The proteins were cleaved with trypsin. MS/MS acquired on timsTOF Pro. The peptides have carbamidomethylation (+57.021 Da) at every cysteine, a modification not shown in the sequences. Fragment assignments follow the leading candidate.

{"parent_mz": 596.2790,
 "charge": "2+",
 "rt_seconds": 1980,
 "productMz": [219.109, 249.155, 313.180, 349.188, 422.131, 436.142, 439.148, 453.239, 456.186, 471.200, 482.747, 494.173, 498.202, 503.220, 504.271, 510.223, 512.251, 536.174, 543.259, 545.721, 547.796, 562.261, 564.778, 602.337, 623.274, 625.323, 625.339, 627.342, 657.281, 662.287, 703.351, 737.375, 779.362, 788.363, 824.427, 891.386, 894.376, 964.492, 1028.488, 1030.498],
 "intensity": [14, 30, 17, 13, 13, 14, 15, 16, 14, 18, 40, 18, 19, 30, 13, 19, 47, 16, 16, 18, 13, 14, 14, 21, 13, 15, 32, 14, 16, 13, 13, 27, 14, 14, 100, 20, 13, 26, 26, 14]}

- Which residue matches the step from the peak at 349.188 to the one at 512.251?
  The two peaks differ by 163.063; this matches tyrosine (Y), residue mass 163.063.

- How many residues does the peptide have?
  It has 10 residues.

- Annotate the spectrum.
  y_3 = 349.188 | b_5-CH4SO = 503.220 | y_4 = 512.251 | y_5 = 625.339 | b_6-H2O = 662.287 | y_7 = 824.427 | y_9-CH4SO = 964.492 | y_9 = 1028.488

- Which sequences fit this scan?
  YGM[Oxidation]AQLYMAK (confidence 99%)

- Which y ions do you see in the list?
  y3, y4, y5, y7 and y9.

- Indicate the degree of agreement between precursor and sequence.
  Since the calculated m/z is 596.2805, the error works out to -2.5 ppm.

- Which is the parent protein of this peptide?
  Fibulin 1 (LOC116039765, A0A8D0AWV0, Sander lucioperca), residues 544 to 553.